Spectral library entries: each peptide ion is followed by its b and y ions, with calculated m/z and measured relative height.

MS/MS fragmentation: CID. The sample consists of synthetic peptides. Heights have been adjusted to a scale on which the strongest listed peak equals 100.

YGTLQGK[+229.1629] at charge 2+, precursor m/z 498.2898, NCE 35
221.092 2 b2
322.140 13 b3
337.724 9 y4^2
376.276 16 y1
388.247 5 y5^2
416.758 21 y6^2
433.297 100 y2
435.224 16 b4
561.356 69 y3
563.282 27 b5
620.304 2 b6
674.440 11 y4

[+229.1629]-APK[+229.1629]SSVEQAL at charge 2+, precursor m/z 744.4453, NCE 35
301.207 9 b1
465.295 7 b5^2
514.829 11 b6^2
579.350 43 b7^2
594.345 1 y9^2
643.379 100 b8^2
678.898 82 b9^2
755.518 1 b3
842.550 1 b4
929.582 1 b5
1028.651 5 b6
1157.693 7 b7
1187.683 26 y9

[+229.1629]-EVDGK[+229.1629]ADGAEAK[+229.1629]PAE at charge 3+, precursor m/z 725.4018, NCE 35
359.213 4 b1
458.281 3 b2
494.297 4 b5^2
501.277 1 y8^2
529.816 6 b6^2
558.790 2 y9^2
573.308 25 b3
587.329 100 b7^2
594.309 2 y10^2
615.840 4 b8^2
630.330 2 b4
651.359 11 b9^2
673.408 5 y4
715.880 8 b10^2
744.445 5 y5
751.399 2 b11^2
801.449 31 y12^2
858.962 3 y13^2
873.488 2 y6
908.496 4 y14^2
930.028 4 b12^2
944.525 3 y7
987.588 1 b5
1001.547 57 y8
1116.573 3 y9
1173.652 2 b7
1187.611 1 y10

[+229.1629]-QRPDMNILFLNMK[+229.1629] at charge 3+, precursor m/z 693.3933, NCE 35
358.229 2 b1
363.708 27 b4^2
367.725 3 y4^2
376.276 21 y1
429.229 5 b5^2
441.259 2 y5^2
486.250 20 b6^2
497.801 5 y6^2
507.316 26 y2
514.330 5 b2
542.792 33 b7^2
554.344 5 y7^2
599.334 94 b8^2
611.383 9 b3
621.359 55 y3
672.868 100 b9^2
726.410 3 b4
729.410 46 b10^2
734.443 34 y4
786.432 45 b11^2
851.952 16 b12^2
860.976 3 y12^2
881.512 35 y5
971.493 3 b6
994.596 11 y6
1084.577 6 b7
1197.661 8 b8
1344.730 4 b9
1352.763 4 y9
1457.814 1 b10

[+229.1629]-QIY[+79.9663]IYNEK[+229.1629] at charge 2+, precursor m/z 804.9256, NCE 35
358.229 100 b1
376.276 68 y1
471.313 55 b2
505.318 44 y2
619.361 53 y3
626.315 3 y7^2
714.343 52 b3
782.425 94 y4
827.427 40 b4
895.509 47 y5
990.490 40 b5
1104.533 43 b6
1138.538 72 y6
1233.575 70 b7
1251.622 100 y7

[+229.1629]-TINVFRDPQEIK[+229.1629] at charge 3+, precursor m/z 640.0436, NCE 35
331.218 3 b1
376.276 10 y1
422.260 2 y5^2
444.302 2 b2
480.795 7 b6^2
489.360 18 y2
538.309 100 b7^2
558.345 5 b3
618.402 7 y3
631.359 2 y8^2
650.864 2 b9^2
657.413 6 b4
680.893 2 y9^2
715.385 15 b10^2
737.914 6 y10^2
746.461 2 y4
771.927 5 b11^2
794.456 8 y11^2
804.482 3 b5
843.514 38 y5
958.541 2 y6
1075.610 2 b7

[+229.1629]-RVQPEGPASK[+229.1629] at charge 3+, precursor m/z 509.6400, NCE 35
193.639 3 b1^2
307.203 24 b3^2
316.202 16 y4^2
344.713 12 y5^2
355.729 15 b4^2
376.276 37 y1
386.271 7 b1
409.234 6 y6^2
420.250 100 b5^2
448.761 56 b6^2
457.761 15 y7^2
463.308 65 y2
485.340 9 b2
497.288 37 b7^2
521.790 1 y8^2
532.806 15 b8^2
534.345 31 y3
576.322 12 b9^2
613.398 13 b3
631.398 37 y4
688.419 71 y5
817.462 3 y6
839.494 12 b5
896.515 13 b6
914.514 7 y7
1064.605 3 b8

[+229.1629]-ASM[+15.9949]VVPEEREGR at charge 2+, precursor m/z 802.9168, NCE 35
232.140 12 y2
301.207 15 b1
361.183 27 y3
388.239 15 b2
517.284 55 y4
535.275 15 b3
535.783 6 y9^2
609.301 3 y10^2
622.829 3 b9^2
634.343 24 b4
646.327 100 y5
652.817 6 y11^2
687.350 9 b10^2
715.861 33 b11^2
733.412 79 b5
775.369 6 y6
830.464 3 b6
872.422 91 y7
959.507 76 b7
971.490 24 y8
1070.559 15 y9
1088.550 30 b8
1244.651 9 b9
1304.626 6 y11
1373.693 36 b10
1430.715 9 b11

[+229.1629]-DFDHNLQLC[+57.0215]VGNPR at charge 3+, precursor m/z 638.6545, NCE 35
272.172 7 y2
345.197 3 b1
372.679 21 b4^2
386.215 6 y3
408.213 2 y7^2
429.701 100 b5^2
443.236 25 y4
472.243 12 y8^2
486.243 62 b6^2
492.266 1 b2
528.785 2 y9^2
542.305 34 y5
550.272 93 b7^2
585.806 3 y10^2
607.292 68 b3
654.336 4 y11^2
686.829 14 b9^2
702.335 59 y6
736.364 9 b10^2
744.351 16 b4
764.874 8 b11^2
785.383 3 y13^2
815.419 56 y7
821.896 17 b12^2
858.394 5 b5
870.422 2 b13^2
943.478 33 y8
971.478 6 b6
1056.562 11 y9
1099.537 2 b7
1170.605 3 y10

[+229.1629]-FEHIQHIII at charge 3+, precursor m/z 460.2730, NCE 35
132.102 1 y1
245.186 6 y2
322.174 2 b3^2
378.716 20 b4^2
442.745 9 b5^2
511.274 28 b6^2
567.817 100 b7^2
624.359 78 b8^2

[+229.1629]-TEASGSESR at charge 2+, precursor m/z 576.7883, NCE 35
175.119 4 y1
262.151 70 y2
331.218 7 b1
391.194 1 y3
460.260 20 b2
531.298 9 b3
535.247 5 y5
618.330 7 b4
622.279 7 y6
675.351 10 b5
693.316 22 y7
762.383 11 b6
822.359 15 y8
891.426 100 b7
978.458 15 b8

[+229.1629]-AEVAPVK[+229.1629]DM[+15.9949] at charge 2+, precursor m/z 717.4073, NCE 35
301.207 8 b1
430.250 27 b2
502.786 3 y7^2
529.318 30 b3
577.371 25 b7^2
600.355 47 b4
634.884 100 b8^2
638.338 8 y3
697.408 2 b5
796.477 4 b6
834.459 30 y5
905.496 20 y6
1004.565 11 y7
1133.607 5 y8

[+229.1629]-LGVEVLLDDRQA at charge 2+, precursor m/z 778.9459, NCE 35
343.254 9 b1
374.215 35 y3
400.276 11 b2
489.242 89 y4
499.344 14 b3
604.269 4 y5
628.387 30 b4
670.393 26 b10^2
717.353 11 y6
727.455 29 b5
734.422 21 b11^2
830.437 9 y7
840.539 28 b6
929.505 15 y8
953.623 16 b7
1058.548 10 y9
1068.650 100 b8
1157.616 4 y10
1183.677 25 b9
1214.638 17 y11

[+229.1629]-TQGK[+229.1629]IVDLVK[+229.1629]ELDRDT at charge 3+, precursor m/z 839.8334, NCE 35
331.218 2 b1
391.194 14 y3
437.282 5 b4^2
459.276 5 b2
493.824 5 b5^2
506.221 5 y4
543.358 9 b6^2
600.871 56 b7^2
602.840 19 y8^2
619.305 14 y5
657.413 12 b8^2
659.382 70 y9^2
706.948 14 b9^2
716.896 7 y10^2
748.347 12 y6
766.430 16 y11^2
822.972 14 y12^2
873.556 5 b4
885.576 14 b10^2
950.098 21 b11^2
986.640 7 b5
1001.601 2 y13^2
1006.640 7 b12^2
1030.112 5 y14^2
1064.153 100 b13^2
1085.708 12 b6
1094.141 5 y15^2
1105.605 7 y7
1142.204 2 b14^2
1199.717 5 b15^2
1200.735 44 b7
1204.673 5 y8
1317.758 14 y9
1412.888 2 b9
1432.785 2 y10